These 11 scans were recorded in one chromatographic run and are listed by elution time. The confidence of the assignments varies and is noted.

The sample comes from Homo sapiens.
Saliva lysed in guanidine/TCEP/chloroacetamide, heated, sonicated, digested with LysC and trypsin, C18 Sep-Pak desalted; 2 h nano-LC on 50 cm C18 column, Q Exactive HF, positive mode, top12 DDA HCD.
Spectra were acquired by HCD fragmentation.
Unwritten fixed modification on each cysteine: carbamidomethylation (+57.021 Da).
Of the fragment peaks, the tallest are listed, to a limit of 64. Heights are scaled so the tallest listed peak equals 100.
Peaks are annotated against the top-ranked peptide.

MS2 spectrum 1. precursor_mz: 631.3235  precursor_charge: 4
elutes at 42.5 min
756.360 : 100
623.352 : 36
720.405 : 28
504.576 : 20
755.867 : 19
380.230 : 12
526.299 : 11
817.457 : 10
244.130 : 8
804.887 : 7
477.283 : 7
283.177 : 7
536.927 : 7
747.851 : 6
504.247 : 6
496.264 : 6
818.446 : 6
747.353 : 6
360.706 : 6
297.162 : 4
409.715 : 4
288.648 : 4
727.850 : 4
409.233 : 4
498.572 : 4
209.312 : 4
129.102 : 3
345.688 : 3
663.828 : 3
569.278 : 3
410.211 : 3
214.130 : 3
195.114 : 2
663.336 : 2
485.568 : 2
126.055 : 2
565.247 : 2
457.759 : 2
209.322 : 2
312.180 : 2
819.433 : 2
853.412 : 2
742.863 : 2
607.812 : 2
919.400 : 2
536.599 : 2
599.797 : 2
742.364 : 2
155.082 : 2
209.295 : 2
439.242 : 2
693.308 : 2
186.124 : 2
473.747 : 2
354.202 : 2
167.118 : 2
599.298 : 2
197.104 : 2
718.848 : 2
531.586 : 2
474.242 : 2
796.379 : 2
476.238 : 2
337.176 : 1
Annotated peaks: 155.082 [int(GP)] | 167.118 [int(PP-CO)] | 186.124 [int(GK)] | 195.114 [int(PP)] | 197.104 [b_2-NH3] | 214.130 [b_2] | 244.130 [y_2] | 283.177 [int(PGK)] | 288.648 [b_6-NH3 2+] | 297.162 [b_6 2+] | 312.180 [y_6 2+] | 337.176 [b_7-NH3 2+] | 345.688 [b_7 2+] | 360.706 [y_7 2+] | 380.230 [int(PPGK)] | 409.233 [y_8 2+] | 409.715 [b_8 2+] | 439.242 [b_4] | 457.759 [y_9 2+] | 473.747 [b_9 2+] | 477.283 [int(PPPGK)] | 485.568 [b_14 3+] | 496.264 [b_5] | 504.576 [b_15 3+] | 526.299 [y_5] | 536.927 [b_16 3+] | 569.278 [b_17 3+] | 599.298 [b_12 2+] | 599.797 [b_12 2+ 13C] | 623.352 [y_6] | 718.848 [b_14-H2O 2+] | 720.405 [y_7] | 727.850 [b_14 2+] | 747.353 [b_15-H2O 2+] | 747.851 [b_15-NH3 2+] | 756.360 [b_15 2+] | 796.379 [b_16-NH3 2+] | 804.887 [b_16 2+] | 817.457 [y_8] | 853.412 [b_17 2+]
What it could be: {"GRPQGPPQQGGHQ[Deamidated]QGPPPPPPGKPQ": "55%", "GRPQGPPQQGGHQQ[Deamidated]GPPPPPPGKPQ": "20%", "GRPQGPPQ[Deamidated]QGGHQQGPPPPPPGKPQ": "10%", "GRPQGPPQQ[Deamidated]GGHQQGPPPPPPGKPQ": "10%"}
Too few site-determining ions to place the modification firmly.

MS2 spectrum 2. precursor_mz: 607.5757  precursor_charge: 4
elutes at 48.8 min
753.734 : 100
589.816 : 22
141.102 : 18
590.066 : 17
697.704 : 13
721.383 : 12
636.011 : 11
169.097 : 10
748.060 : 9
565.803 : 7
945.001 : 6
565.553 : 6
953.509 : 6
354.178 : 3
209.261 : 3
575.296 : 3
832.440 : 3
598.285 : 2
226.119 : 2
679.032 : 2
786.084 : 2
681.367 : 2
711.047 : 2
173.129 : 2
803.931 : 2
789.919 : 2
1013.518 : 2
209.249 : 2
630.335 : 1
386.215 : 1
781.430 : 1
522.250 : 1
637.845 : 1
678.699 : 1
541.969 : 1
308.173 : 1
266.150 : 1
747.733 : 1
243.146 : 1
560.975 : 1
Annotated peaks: 141.102 [a_2] | 169.097 [b_2] | 226.119 [y_2-H2O] | 266.150 [b_3] | 354.178 [int(QPQ)] | 541.969 [y_15 3+] | 560.975 [y_16 3+] | 565.553 [y_22 4+] | 565.803 [y_22 4+ 13C] | 589.816 [y_23 4+] | 590.066 [y_23 4+ 13C] | 636.011 [y_18 3+] | 678.699 [y_19 3+] | 679.032 [y_19 3+ 13C] | 681.367 [y_6] | 697.704 [y_20 3+] | 721.383 [y_21 3+] | 753.734 [y_22 3+] | 786.084 [y_23 3+] | 803.931 [y_15-NH3 2+] | 832.440 [y_16-NH3 2+] | 945.001 [y_18-NH3 2+] | 953.509 [y_18 2+]
What it could be: {"APPAGQPQGPPRPPQGGRPSRPPQ": "90%"}
Elemental formula: C105H167N37O30
Share of listed intensity explained: 87%

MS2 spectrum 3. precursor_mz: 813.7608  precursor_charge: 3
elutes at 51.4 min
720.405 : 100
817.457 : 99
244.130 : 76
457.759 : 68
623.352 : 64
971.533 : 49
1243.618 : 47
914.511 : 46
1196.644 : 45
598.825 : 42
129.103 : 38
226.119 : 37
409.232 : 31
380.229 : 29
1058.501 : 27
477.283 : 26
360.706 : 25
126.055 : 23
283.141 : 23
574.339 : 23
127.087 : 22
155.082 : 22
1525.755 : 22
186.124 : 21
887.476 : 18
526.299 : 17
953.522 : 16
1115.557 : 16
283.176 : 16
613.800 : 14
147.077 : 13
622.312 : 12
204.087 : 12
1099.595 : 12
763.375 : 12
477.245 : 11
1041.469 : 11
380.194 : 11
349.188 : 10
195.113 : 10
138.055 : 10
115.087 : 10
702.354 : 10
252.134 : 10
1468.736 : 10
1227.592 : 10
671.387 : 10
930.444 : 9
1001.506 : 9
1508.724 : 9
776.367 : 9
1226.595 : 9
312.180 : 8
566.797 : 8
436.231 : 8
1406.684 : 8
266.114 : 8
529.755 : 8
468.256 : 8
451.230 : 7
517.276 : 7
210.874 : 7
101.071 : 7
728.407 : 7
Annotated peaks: 101.071 [imm. Q] | 127.087 [int(PG-CO)] | 129.103 [y_1-H2O] | 155.082 [int(PG)] | 186.124 [int(KG)] | 195.113 [int(PP)] | 226.119 [int(QP)] | 252.134 [int(PPG)] | 266.114 [b_3-NH3] | 283.141 [b_3] | 283.176 [int(PKG)] | 312.180 [y_6 2+] | 349.188 [int(PPPG)] | 360.706 [y_7 2+] | 380.194 [int(GQPP)] | 380.229 [int(PKGP)] | 409.232 [y_8 2+] | 457.759 [y_9 2+] | 468.256 [int(QPKN)] | 477.245 [int(PPPGQ)] | 477.283 [int(PKGPP)] | 526.299 [y_5] | 574.339 [int(PKGPPP)] | 613.800 [b_13-NH3 2+] | 622.312 [b_13 2+] | 623.352 [y_6] | 720.405 [y_7] | 817.457 [y_8] | 914.511 [y_9] | 971.533 [y_10] | 1115.557 [b_12] | 1226.595 [b_13-NH3] | 1227.592 [b_13-NH3 13C] | 1243.618 [b_13]
What it could be: {"GQPKNGGQPPPGQPKGPPPPPGQPK": "85%"}
Elemental formula: C109H171N33O31
Share of listed intensity explained: 67%

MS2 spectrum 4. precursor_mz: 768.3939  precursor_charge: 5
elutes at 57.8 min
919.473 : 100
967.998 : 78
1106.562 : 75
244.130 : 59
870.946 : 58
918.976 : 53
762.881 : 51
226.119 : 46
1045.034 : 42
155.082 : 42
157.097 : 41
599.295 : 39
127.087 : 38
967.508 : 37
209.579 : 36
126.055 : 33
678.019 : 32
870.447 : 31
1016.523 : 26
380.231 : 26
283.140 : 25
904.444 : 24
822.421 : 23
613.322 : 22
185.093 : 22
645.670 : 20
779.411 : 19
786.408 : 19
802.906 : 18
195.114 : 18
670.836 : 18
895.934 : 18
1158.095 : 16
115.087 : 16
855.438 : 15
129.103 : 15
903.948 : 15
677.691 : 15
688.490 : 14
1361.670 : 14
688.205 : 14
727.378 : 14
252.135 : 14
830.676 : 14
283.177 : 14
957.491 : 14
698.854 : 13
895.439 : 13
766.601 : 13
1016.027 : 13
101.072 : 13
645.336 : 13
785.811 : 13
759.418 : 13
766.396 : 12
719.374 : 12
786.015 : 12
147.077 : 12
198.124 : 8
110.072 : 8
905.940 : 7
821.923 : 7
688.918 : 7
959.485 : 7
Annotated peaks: 101.072 [imm. Q] | 127.087 [int(PG-CO)] | 147.077 [y_1] | 155.082 [int(PG)] | 157.097 [a_2] | 185.093 [b_2] | 195.114 [int(PP)] | 226.119 [y_2-H2O] | 244.130 [y_2] | 252.135 [int(PPG)] | 283.140 [int(PQG)] | 283.177 [int(PGK)] | 380.231 [int(PPGK)] | 613.322 [b_13 2+] | 645.670 [y_19 3+] | 678.019 [y_20 3+] | 698.854 [b_15 2+] | 762.881 [b_16 2+] | 802.906 [b_17-NH3 2+] | 822.421 [y_16 2+] | 870.946 [y_17 2+] | 895.439 [b_19-NH3 2+] | 895.934 [b_19-NH3 2+ 13C] | 903.948 [b_19 2+] | 904.444 [b_19 2+ 13C] | 919.473 [y_18 2+] | 959.485 [y_19-NH3 2+] | 967.998 [y_19 2+] | 1016.523 [y_20 2+] | 1045.034 [y_21 2+] | 1361.670 [y_13]
What it could be: {"SPPGKPQGPPPQGGNQPQGPPPPPGKPQ[Deamidated]GPPQQGGNRPQ": "25%", "SPPGKPQGPPPQGGNQPQGPPPPPGKPQGPPQQ[Deamidated]GGNRPQ": "20%", "SPPGKPQGPPPQGGNQPQGPPPPPGKPQGPPQQGGN[Deamidated]RPQ": "20%", "SPPGKPQGPPPQGGNQPQGPPPPPGKPQGPPQ[Deamidated]QGGNRPQ": "20%"}
Too few site-determining ions to place the modification firmly.

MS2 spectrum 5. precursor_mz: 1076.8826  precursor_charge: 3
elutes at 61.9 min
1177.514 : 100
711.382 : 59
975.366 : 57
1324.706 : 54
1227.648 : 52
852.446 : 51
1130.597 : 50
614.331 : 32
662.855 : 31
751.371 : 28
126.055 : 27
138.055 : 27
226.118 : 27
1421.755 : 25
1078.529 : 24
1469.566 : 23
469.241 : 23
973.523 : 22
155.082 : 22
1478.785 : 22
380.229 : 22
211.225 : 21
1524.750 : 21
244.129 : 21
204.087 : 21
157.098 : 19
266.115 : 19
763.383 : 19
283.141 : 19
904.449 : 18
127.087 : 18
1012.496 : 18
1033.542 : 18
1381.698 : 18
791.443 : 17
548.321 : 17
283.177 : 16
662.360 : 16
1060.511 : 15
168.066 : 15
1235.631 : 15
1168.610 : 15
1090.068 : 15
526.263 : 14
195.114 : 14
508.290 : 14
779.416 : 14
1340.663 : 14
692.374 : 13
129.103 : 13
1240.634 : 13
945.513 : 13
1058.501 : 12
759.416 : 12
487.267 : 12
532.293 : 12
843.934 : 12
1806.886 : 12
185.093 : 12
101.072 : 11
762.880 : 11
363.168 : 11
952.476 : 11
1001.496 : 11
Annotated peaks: 101.072 [imm. Q] | 127.087 [int(PG-CO)] | 155.082 [int(PG)] | 157.098 [a_2] | 185.093 [b_2] | 195.114 [int(PP)] | 226.118 [int(PQ)] | 283.141 [int(PQG)] | 283.177 [int(PGK)] | 380.229 [int(PPGK)] | 469.241 [y_4] | 508.290 [int(PGKPQ)] | 526.263 [y_5] | 614.331 [y_12 2+] | 662.855 [y_13 2+] | 692.374 [b_7] | 711.382 [y_14 2+] | 751.371 [y_7] | 762.880 [b_16 2+] | 763.383 [b_16 2+ 13C] | 843.934 [y_17-NH3 2+] | 852.446 [y_17 2+] | 952.476 [b_20 2+] | 1033.542 [y_10] | 1130.597 [y_11] | 1168.610 [b_12] | 1227.648 [y_12] | 1324.706 [y_13] | 1421.755 [y_14] | 1478.785 [y_15] | 1524.750 [b_16] | 1806.886 [b_19]
What it could be: {"SPPGKPQGPPPQGGNQPQGPPPPPGKPQGPPQQ picked at isotope +1": "85%"}
Elemental formula: C143H219N43O43
Share of listed intensity explained: 54%

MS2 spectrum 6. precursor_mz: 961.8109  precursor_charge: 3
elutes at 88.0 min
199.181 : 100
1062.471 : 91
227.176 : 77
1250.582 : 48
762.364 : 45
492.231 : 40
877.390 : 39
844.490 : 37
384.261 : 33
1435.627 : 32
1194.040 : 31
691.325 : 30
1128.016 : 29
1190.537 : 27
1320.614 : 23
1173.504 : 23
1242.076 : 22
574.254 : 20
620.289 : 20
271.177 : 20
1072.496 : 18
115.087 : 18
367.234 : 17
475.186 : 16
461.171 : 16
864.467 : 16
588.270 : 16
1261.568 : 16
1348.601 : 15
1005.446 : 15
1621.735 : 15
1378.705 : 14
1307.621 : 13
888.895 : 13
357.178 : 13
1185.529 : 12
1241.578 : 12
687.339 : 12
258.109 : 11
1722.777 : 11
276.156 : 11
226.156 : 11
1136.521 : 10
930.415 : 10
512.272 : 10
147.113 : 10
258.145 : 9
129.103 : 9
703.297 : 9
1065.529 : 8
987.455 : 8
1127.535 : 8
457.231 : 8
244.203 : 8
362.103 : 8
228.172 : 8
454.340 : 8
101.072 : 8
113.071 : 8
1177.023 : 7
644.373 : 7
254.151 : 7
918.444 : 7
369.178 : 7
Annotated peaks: 101.072 [imm. Q] | 129.103 [y_1-H2O] | 147.113 [y_1] | 199.181 [a_2] | 227.176 [b_2] | 258.109 [int(DAA)] | 258.145 [y_2-H2O] | 271.177 [int(LR[Deamidated])] | 276.156 [y_2] | 357.178 [int(LDQ)] | 367.234 [b_3-NH3] | 384.261 [b_3] | 492.231 [y_4] | 620.289 [y_5] | 691.325 [y_6] | 762.364 [y_7] | 877.390 [y_8] | 930.415 [y_18 2+] | 1005.446 [y_9] | 1062.471 [y_10] | 1072.496 [y_21 2+] | 1128.016 [y_22-NH3 2+] | 1136.521 [y_22 2+] | 1173.504 [y_11-NH3] | 1185.529 [y_23-NH3 2+] | 1190.537 [y_11] | 1194.040 [y_23 2+] | 1241.578 [y_24-H2O 2+] | 1242.076 [y_24-NH3 2+] | 1250.582 [y_24 2+] | 1261.568 [y_12] | 1320.614 [y_25-NH3 2+] | 1348.601 [y_13] | 1435.627 [y_14] | 1621.735 [y_16] | 1722.777 [y_17]
What it could be: {"ILR[Deamidated]LDQGNLHTSVSSAQGQDAAQSEEK": "99%"}
Elemental formula: C118H195N37O47
Share of listed intensity explained: 74%

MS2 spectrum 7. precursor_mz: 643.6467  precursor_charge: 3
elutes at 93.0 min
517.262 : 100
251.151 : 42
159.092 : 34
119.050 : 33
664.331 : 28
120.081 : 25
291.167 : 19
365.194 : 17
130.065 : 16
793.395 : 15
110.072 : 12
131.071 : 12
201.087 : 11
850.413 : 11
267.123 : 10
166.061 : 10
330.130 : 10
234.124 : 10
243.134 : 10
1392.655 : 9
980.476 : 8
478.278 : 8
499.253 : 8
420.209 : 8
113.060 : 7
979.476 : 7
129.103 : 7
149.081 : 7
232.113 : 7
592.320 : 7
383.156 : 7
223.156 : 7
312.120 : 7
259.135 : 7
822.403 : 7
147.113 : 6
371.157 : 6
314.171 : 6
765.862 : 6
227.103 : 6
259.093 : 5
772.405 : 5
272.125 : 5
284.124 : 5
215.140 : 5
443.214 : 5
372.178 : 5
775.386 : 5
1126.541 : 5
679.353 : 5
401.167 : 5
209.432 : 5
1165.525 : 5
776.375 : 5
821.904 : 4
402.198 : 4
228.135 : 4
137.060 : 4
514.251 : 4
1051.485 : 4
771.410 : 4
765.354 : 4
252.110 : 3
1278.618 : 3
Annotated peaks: 110.072 [imm. H] | 120.081 [imm. F] | 129.103 [y_1-H2O] | 147.113 [y_1] | 159.092 [imm. W] | 223.156 [int(LH-CO)] | 227.103 [int(PE)] | 228.135 [int(NL)] | 251.151 [int(LH)] | 252.110 [int(HN)] | 259.135 [y_5 2+] | 284.124 [int(PEG)] | 291.167 [y_3] | 365.194 [int(LHN)] | 371.157 [int(PEGS)] | 402.198 [y_4-H2O] | 420.209 [y_4] | 478.278 [int(LHNL)] | 499.253 [y_5-H2O] | 517.262 [y_5] | 664.331 [y_6] | 765.354 [y_13 2+] | 765.862 [y_13 2+ 13C] | 821.904 [y_14 2+] | 822.403 [y_14 2+ 13C] | 850.413 [y_7] | 1051.485 [y_9] | 1165.525 [y_10] | 1278.618 [y_11] | 1392.655 [y_12]
What it could be: {"[Carbamyl]-DKLHNLNSNWFPEGSK": "99%"}
Elemental formula: C85H125N25O27
Share of listed intensity explained: 60%

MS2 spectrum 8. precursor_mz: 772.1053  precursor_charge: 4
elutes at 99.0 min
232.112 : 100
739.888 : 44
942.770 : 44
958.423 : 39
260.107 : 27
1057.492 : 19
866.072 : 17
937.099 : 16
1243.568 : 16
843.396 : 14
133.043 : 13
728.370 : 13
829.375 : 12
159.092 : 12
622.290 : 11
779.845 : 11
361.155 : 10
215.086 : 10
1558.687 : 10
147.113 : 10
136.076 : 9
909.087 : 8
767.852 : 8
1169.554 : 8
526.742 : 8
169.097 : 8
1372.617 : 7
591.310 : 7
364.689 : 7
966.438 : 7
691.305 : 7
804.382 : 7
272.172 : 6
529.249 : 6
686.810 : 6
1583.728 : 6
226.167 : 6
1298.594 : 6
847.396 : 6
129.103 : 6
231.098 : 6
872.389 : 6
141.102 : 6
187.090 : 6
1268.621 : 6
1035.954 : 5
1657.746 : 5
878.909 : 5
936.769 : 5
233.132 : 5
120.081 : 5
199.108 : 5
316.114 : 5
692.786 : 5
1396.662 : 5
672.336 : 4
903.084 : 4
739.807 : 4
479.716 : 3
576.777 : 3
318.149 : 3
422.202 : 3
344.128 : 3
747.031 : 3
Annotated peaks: 133.043 [a_1] | 159.092 [imm. W] | 199.108 [int(PT)] | 231.098 [int(TE)] | 232.112 [a_2] | 260.107 [b_2] | 316.114 [int(GEE)] | 361.155 [b_3] | 364.689 [y_6 2+] | 422.202 [y_7 2+] | 479.716 [y_8 2+] | 529.249 [y_9 2+] | 591.310 [y_5] | 622.290 [y_10 2+] | 686.810 [y_11 2+] | 728.370 [y_6] | 747.031 [y_19 3+] | 767.852 [precursor-NH3 4+] | 779.845 [y_13 2+] | 804.382 [y_21 3+] | 829.375 [y_14 2+] | 843.396 [y_7] | 866.072 [y_23 3+] | 878.909 [y_15 2+] | 909.087 [y_24 3+] | 942.770 [y_25 3+] | 958.423 [y_8] | 1057.492 [y_9] | 1243.568 [y_10] | 1298.594 [y_23 2+] | 1372.617 [y_11] | 1558.687 [y_13] | 1657.746 [y_14]
What it could be: {"CVTEGQGDRQPTVVGEEWVDDHSRETV": "99%"}
Elemental formula: C127H197N39O49S
Share of listed intensity explained: 67%

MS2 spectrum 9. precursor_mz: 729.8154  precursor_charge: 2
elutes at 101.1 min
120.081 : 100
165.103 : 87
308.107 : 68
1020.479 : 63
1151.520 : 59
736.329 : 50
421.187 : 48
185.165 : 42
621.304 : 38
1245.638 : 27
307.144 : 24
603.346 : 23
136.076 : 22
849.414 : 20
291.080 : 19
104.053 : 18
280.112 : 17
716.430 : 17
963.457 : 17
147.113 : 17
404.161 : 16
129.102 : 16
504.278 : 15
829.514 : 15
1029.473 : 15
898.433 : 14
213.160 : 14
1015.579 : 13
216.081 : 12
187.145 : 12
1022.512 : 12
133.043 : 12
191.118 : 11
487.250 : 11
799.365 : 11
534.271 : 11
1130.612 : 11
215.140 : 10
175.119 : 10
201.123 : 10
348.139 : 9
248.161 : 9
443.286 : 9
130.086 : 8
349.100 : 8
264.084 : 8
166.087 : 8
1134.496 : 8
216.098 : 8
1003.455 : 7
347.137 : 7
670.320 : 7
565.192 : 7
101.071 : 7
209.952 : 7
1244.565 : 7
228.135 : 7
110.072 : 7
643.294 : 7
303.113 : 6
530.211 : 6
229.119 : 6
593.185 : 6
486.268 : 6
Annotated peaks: 104.053 [imm. M] | 120.081 [imm. F] | 129.102 [y_1-H2O] | 130.086 [y_1-NH3] | 133.043 [imm. C(cam)] | 147.113 [y_1] | 201.123 [int(SI)] | 228.135 [int(NI)] | 229.119 [int(ID)] | 280.112 [a_2] | 303.113 [int(MGN)] | 307.144 [y_2] | 308.107 [b_2] | 349.100 [int(CMG)] | 404.161 [y_3-NH3] | 421.187 [y_3] | 534.271 [y_4] | 593.185 [b_5-NH3] | 621.304 [y_5] | 736.329 [y_6] | 849.414 [y_7] | 963.457 [y_8] | 1003.455 [y_9-NH3] | 1020.479 [y_9] | 1134.496 [y_10-NH3] | 1151.520 [y_10]
What it could be: {"FCMGNIDSINCK": "99%"}
Elemental formula: C59H95N17O20S3
Share of listed intensity explained: 55%

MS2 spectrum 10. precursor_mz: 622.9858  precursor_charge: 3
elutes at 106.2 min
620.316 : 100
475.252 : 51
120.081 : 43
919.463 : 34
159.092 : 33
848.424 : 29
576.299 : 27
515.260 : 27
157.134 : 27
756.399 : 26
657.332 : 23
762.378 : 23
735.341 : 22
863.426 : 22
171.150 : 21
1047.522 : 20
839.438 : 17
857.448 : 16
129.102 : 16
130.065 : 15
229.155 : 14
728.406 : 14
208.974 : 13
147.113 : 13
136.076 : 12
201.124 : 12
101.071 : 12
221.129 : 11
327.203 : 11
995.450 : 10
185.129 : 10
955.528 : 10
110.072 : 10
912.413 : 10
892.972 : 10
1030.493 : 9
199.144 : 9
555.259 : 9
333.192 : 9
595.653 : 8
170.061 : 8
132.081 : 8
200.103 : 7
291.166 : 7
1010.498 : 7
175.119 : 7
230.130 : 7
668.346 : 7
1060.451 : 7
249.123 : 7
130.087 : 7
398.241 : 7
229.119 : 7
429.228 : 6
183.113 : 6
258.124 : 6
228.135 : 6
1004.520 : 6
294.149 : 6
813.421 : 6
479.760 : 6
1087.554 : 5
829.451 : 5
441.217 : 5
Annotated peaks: 120.081 [imm. F] | 129.102 [y_1-H2O] | 130.087 [y_1-NH3] | 147.113 [y_1] | 159.092 [imm. W] | 291.166 [y_3] | 429.228 [b_9 2+] | 475.252 [y_5] | 576.299 [y_6] | 657.332 [b_7] | 728.406 [a_8] | 756.399 [b_8] | 762.378 [y_7] | 829.451 [a_9] | 839.438 [b_9-H2O] | 857.448 [b_9] | 863.426 [y_8] | 1004.520 [b_10] | 1010.498 [y_9] | 1087.554 [b_11-H2O]
What it could be: {"GLRDASGVTFTWTPSSGK": "99%"}
Elemental formula: C82H127N23O27
Share of listed intensity explained: 38%

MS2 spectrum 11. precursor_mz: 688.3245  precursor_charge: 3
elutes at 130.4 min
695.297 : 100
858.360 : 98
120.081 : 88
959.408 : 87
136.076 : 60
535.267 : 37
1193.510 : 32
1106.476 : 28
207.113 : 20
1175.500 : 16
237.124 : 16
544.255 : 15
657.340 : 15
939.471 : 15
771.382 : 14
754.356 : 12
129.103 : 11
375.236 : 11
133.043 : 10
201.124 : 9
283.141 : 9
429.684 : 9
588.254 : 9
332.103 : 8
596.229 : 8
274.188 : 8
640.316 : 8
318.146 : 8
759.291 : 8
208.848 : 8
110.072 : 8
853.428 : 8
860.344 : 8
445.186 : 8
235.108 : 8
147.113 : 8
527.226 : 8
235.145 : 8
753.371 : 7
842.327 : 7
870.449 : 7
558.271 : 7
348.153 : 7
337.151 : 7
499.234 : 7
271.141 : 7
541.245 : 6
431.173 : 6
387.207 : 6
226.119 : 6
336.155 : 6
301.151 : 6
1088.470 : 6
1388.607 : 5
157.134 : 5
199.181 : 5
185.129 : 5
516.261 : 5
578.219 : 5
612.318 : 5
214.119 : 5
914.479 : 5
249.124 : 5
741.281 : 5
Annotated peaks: 120.081 [imm. F] | 129.103 [a_2] | 133.043 [imm. C(cam)] | 136.076 [imm. Y] | 207.113 [int(SF-CO)] | 214.119 [int(GGV)] | 235.108 [int(SF)] | 249.124 [int(FT)] | 271.141 [b_3] | 274.188 [y_2] | 301.151 [int(GGVS)] | 318.146 [int(SFT-H2O)] | 332.103 [int(GNC)] | 336.155 [int(SFT)] | 348.153 [y_5 2+] | 375.236 [y_3] | 387.207 [int(CLI)] | 429.684 [y_6 2+] | 431.173 [b_4] | 445.186 [int(GNCL)] | 516.261 [a_5] | 527.226 [b_5-NH3] | 535.267 [y_4] | 544.255 [b_5] | 578.219 [int(CCTR)] | 588.254 [y_9-H2O 2+] | 640.316 [b_6-NH3] | 657.340 [b_6] | 695.297 [y_5] | 753.371 [b_8-H2O] | 754.356 [b_8-NH3] | 771.382 [b_8] | 853.428 [b_9-NH3] | 858.360 [y_6] | 870.449 [b_9] | 939.471 [b_10-H2O] | 959.408 [y_7] | 1088.470 [y_8-H2O] | 1106.476 [y_8] | 1175.500 [y_9-H2O] | 1193.510 [y_9] | 1388.607 [y_12-H2O]
What it could be: {"VGNCLIGGVSFTYCCTRV": "99%"}
Elemental formula: C87H139N25O27S3
Share of listed intensity explained: 84%